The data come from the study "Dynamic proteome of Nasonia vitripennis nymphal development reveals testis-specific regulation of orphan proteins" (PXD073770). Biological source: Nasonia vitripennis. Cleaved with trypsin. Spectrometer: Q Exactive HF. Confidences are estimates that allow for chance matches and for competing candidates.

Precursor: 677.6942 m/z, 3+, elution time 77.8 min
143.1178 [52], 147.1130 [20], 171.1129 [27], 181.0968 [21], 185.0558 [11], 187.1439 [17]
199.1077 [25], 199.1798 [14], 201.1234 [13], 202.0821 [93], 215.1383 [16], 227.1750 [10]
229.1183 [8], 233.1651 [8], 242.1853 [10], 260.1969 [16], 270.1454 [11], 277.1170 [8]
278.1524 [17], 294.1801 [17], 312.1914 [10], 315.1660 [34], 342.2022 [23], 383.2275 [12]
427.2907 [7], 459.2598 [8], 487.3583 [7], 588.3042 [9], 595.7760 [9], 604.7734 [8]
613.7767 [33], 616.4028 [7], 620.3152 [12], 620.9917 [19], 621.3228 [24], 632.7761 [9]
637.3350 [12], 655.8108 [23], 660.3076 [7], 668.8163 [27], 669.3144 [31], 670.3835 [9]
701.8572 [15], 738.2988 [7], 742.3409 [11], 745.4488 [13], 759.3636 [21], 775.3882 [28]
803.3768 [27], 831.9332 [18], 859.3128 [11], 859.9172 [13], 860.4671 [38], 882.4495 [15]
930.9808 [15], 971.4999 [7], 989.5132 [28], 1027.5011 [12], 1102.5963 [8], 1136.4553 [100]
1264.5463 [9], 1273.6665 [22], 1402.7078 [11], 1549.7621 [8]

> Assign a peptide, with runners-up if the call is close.
GIPTLFEGNLEDEEKVLK - 99%

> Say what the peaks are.
a2 (143.1178), y1 (147.1130), b2 (171.1129), y2-H2O (242.1853), y2 (260.1969), int IPT-H2O (294.1801), int IPT (312.1914), int PTLF (459.2598), y4 (487.3583), int PTLFE (588.3042), y5 (616.4028), y16+++ (620.9917), y16+++ M+1 (621.3228), y11++ (637.3350), y12++ (701.8572), y6 (745.4488), y13++ (775.3882), y14++ (831.9332), y7 (860.4671), y15++ (882.4495), y16++ (930.9808), y8-H2O (971.4999), y8 (989.5132), y9 (1102.5963), y11 (1273.6665), y12 (1402.7078), y13 (1549.7621)
Looks chimeric with: SNIILDIKPWDDETDMK (3+, m/z 678.33): b2 (202.0821), y2 (278.1524), b3 (315.1660), y6 (738.2988), y9 (1136.4553), y10 (1264.5463)